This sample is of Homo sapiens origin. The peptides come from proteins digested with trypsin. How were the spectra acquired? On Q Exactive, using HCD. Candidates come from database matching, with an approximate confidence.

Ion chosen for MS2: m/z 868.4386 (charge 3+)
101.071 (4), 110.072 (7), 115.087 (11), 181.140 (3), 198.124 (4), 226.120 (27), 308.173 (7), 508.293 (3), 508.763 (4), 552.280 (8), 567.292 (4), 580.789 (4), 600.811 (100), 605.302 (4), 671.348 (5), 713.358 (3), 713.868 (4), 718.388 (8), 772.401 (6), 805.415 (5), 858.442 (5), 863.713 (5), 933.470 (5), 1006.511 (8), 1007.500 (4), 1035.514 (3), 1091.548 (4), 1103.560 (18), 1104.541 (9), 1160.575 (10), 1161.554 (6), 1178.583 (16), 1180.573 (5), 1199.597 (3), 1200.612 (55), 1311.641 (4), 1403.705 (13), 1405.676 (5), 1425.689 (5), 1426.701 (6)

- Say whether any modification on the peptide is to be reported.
  Yes, it bears a heavy SILAC label on R25.

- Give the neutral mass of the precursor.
  M = (m/z − 1.00728) × 3 = 2602.294 Da.

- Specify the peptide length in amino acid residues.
  25 amino acid residues.

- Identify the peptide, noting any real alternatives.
    LGHPEALSAGTGSPQPPSFTYAQQR[Label:13C(6)] (prob. 99%)

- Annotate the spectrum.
  600.811 y10++ | 1200.612 y10 | 226.120 int. PQ | 1103.560 y9 | 1178.583 b13 | 1403.705 b15 | 1160.575 b13-H2O | 552.280 y9++ | 718.388 b7 | 1006.511 y8 | 308.173 b3 | 110.072 H immonium | 772.401 y6 | 858.442 b9-H2O | 671.348 y5 | 933.470 b10 | 805.415 b8 | 198.124 int. PQ-CO | 605.302 b6 | 1091.548 b12 | 580.789 b13-H2O++ | 101.071 Q immonium | 1311.641 y11-NH3 | 508.763 b11-H2O++ | 1035.514 y20++ | 508.293 y4 | 713.358 y12++ | 181.140 y1

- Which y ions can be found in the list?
  y1, y4, y5, y6, y8, y9, y10, y12 and y20.

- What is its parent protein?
  Zyxin (ZYX, Q15942), residues 296 to 320.